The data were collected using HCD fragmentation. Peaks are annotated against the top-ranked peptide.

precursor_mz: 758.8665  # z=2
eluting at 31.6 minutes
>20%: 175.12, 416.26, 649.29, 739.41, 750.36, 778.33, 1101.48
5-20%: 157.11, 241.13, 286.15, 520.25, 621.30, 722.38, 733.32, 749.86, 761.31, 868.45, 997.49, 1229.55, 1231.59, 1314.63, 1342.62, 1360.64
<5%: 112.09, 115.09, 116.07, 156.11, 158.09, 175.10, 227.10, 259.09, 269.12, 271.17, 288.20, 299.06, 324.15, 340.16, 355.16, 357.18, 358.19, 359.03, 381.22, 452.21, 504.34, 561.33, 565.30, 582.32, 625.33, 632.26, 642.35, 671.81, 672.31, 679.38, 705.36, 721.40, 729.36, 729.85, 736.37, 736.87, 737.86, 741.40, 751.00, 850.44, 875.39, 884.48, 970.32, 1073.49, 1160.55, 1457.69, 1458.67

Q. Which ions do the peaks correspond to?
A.
| m/z | ion |
|---|---|
| 175.12 | y1 |
| 288.20 | y2 |
| 416.26 | y3 |
| 642.35 | y5 |
| 739.41 | y6 |
| 868.45 | y7 |
| 997.49 | y8 |
| 1160.55 | y9 |
| 1231.59 | y10 |
| 1360.64 | y11 |
| 286.15 | b2 |
| 357.18 | b3 |
| 520.25 | b4 |
| 649.29 | b5 |
| 778.33 | b6 |
| 875.39 | b7 |
| 1101.48 | b9 |
| 1229.55 | b10 |
| 1342.62 | b11 |
| 671.81 | b11++ |
| 157.11 | y1-H2O |
| 158.09 | y1-NH3 |
| 271.17 | y2-NH3 |
| 625.33 | y5-NH3 |
| 721.40 | y6-H2O |
| 722.38 | y6-NH3 |
| 850.44 | y7-H2O |
| 672.31 | y11-NH3++ |
| 269.12 | b2-NH3 |
| 340.16 | b3-NH3 |
| 632.26 | b5-NH3 |
| 761.31 | b6-NH3 |
| 621.30 | a5 |
| 1073.49 | a9 |
| 1314.63 | a11 |
| 749.86 | p-H2O++ |
| 750.36 | p-NH3++ |
| 227.10 | int(EP) |
| 259.09 | int(EE) |
| 324.15 | int(EPP) |
| 355.16 | int(PEQ) |
| 452.21 | int(PPEQ) |
| 565.30 | int(PPEQL) |
| 112.09 | immonium R-NH3 |

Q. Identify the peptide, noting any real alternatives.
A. REAYEEPPEQLR - 90%

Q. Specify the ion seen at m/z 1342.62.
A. The ion b11 gives the peak at m/z 1342.62; it corresponds to the first 11 residues (REAYEEPPEQL), charge 1+.

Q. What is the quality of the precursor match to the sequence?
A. -8.8 ppm, based on a calculated m/z of 758.8732.

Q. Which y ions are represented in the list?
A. y1, y2, y3, y5, y6, y7, y8, y9, y10 and y11.

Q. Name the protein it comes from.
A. Cell surface A33 antigen (GPA33, Q99795), residues 278 to 289.